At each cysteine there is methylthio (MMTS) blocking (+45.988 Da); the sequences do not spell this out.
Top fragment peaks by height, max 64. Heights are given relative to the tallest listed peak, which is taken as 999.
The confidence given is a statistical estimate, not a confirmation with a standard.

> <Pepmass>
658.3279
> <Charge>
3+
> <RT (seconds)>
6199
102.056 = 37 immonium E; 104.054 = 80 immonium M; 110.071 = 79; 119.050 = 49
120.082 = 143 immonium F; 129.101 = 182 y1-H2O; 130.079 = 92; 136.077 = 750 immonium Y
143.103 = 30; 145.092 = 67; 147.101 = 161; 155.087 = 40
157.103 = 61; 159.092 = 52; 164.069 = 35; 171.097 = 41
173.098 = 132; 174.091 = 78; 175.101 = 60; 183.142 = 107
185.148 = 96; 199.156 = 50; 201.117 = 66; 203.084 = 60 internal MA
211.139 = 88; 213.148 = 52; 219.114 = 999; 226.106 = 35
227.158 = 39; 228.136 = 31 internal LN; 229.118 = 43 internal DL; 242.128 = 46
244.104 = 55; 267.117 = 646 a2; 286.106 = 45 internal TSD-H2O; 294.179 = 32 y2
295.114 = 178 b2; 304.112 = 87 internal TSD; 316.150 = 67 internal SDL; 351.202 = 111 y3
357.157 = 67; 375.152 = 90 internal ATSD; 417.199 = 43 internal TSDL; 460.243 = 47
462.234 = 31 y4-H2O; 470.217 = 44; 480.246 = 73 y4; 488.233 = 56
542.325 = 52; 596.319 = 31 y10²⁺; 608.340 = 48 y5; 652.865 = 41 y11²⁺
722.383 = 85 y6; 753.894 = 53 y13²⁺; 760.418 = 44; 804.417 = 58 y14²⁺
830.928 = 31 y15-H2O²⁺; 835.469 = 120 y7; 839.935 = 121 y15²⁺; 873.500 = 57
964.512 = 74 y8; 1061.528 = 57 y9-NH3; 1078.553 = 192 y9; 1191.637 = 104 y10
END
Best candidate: YMATSDLLNELNKEGFK (99%)
Modified residues: none; Calculated monoisotopic mass: 1971.9612 Da; Mass error: +0.4 ppm; Matched intensity: 56%; Backbone bonds with an ion: 13 of 16; Measured neutral mass: 1971.962 Da

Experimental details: Organism(s): Solanum tuberosum. Lyophilized tuber tissue solubilized in ammonium bicarbonate/SDS, acetone precipitated, Lys-C and trypsin digested; nanoACQUITY BEH C18 nano-LC (5-35% acetonitrile, 180 min) coupled to Q Exactive, data-dependent MS/MS. Sample conditions: material: tuber tissue. Protease used: trypsin. Data were collected on Q Exactive.